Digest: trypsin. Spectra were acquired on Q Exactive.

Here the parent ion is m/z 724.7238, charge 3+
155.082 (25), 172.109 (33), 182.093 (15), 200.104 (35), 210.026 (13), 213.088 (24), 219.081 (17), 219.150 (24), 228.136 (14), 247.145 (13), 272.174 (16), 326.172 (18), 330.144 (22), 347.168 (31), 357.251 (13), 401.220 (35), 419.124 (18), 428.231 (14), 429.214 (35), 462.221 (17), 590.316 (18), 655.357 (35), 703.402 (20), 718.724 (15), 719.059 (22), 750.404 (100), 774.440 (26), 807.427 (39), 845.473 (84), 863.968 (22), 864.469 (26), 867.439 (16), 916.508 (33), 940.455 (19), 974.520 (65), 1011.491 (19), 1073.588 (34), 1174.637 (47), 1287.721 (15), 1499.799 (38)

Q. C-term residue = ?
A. K, lysine.

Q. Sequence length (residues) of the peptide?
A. Peptide length = 20 residues.

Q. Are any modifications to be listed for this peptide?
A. No, nothing to report.

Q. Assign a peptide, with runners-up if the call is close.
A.
  QAFVLNPDLTVEAALKDAEK [high, 99%]

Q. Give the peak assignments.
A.
a2: 172.109
b2-H2O: 182.093
b2: 200.104
internal PD: 213.088
internal FV-CO: 219.150
internal LN: 228.136
internal FV: 247.145
internal PDL: 326.172
b3-NH3: 330.144
b3: 347.168
b4-H2O: 428.231
b4-NH3: 429.214
y4: 462.221
y5: 590.316
b6-H2O: 655.357
y6: 703.402
precursor-H2O^3: 718.724
precursor-H2O^3 iso1: 719.059
y14^2: 750.404
y7: 774.440
y15^2: 807.427
y8: 845.473
y16^2: 863.968
y16^2 iso1: 864.469
b8-H2O: 867.439
y9: 974.520
y10: 1073.588
y11: 1174.637
y12: 1287.721
y14: 1499.799

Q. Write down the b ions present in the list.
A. b2 and b3.

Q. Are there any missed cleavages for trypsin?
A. 1: after K16.

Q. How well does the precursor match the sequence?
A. m/z (calc) = 724.7231; error = +1.0 ppm.

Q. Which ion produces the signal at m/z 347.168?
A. m/z 347.168, ion b3, the first 3 residues (QAF), charge 1+.